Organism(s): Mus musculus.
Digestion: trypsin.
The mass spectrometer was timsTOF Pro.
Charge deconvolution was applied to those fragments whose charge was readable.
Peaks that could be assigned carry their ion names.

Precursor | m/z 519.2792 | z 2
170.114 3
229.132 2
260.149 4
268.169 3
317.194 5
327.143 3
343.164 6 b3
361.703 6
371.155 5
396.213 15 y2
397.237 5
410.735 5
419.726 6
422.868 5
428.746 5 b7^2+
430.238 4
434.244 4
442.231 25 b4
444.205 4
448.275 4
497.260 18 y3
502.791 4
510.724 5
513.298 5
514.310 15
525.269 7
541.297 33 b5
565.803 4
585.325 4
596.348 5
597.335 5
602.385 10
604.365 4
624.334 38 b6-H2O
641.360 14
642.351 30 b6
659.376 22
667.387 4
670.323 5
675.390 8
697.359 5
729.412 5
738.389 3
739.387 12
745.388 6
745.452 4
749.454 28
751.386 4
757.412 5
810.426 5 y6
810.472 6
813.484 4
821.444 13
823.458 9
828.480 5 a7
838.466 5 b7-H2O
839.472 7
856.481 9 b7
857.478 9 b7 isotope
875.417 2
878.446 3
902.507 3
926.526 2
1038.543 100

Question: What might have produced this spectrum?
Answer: VQDVVTK[+86.0368]Y
Probability: 90%